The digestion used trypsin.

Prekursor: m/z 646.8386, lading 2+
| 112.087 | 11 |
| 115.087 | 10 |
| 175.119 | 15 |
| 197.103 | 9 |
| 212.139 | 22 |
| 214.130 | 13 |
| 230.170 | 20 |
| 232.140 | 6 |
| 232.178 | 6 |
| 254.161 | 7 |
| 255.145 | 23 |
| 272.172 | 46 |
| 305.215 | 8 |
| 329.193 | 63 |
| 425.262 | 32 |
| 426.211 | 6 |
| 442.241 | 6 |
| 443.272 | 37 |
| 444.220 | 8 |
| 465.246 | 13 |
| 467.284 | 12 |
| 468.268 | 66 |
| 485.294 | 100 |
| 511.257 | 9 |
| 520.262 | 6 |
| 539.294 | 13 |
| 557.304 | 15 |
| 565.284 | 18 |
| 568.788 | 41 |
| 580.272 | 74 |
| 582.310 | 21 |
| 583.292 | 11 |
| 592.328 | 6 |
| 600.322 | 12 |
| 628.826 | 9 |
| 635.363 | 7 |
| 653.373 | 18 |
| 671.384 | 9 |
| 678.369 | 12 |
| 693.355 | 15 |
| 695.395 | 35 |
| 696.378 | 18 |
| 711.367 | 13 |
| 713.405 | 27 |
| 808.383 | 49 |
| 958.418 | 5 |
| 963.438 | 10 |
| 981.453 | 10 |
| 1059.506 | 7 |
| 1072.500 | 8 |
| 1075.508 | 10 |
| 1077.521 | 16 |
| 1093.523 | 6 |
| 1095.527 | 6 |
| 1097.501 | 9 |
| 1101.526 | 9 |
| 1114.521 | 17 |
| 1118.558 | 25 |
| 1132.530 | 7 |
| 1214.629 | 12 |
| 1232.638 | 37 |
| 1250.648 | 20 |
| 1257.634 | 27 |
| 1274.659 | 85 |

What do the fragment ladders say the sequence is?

The precursor is at m/z 646.8386, its charge is 2+, and its neutral mass is 1291.663 Da.

The y ions, taken from the C-terminus, build up from water plus a proton (19.018):
y1 175.119: +156.101 = R
y2 272.172: +97.053 = P
y4 485.294: +213.122 = perhaps G + R, or N + V (order unknown)
y5 600.322: +115.028 = perhaps D
y6 713.405: +113.083 = L/I
From the final y ion to the whole peptide (MH+): 579.26 = perhaps C(+57.02) + D, after taking off the terminal +304.21 (order unknown)

Beginning at a proton (1.007), read the b ions from the N-terminus:
b1 465.246: +464.239 = C(+57.02) with the terminal +304.21
b2 580.272: +115.026 = D
b3 693.355: +113.083 = L/I
b4 808.383: +115.028 = perhaps D
b ion 1118.558: +310.175 = a stretch of undetermined residues
The whole peptide (MH+ - H2O) lies 156.10 above the last b ion, matching R

Putting the steps together: [TMTpro]-C[Carbamidomethyl]DL(115.028 Da)(213.122 Da)PR. This is not a full sequence. L = Leu or Ile.

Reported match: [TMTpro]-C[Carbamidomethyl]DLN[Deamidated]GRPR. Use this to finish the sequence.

115.028: N[Deamidated], 115.027 by calculation
213.122: GR, 213.123 by calculation
The whole peptide comes to 1291.663 Da, against 1291.663 measured.

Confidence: firm
Interpreted peaks: 485.294 = y4, 580.272 = b2, 468.268 = y4-NH3, 808.383 = b4, 272.172 = y2, 713.405 = y6, 1118.558 = b7, 255.145 = y2-NH3, 696.378 = y6-NH3, 175.119 = y1, 693.355 = b3, 465.246 = b1, 467.284 = y4-H2O, 600.322 = y5, 112.087 = imm R-NH3, 583.292 = y5-NH3, 511.257 = b6 2+, 1101.526 = b7-NH3, 305.215 = tag ion, 254.161 = y2-H2O, 426.211 = internal-N[Deamidated]GRP, 442.241 = internal-LN[Deamidated]GR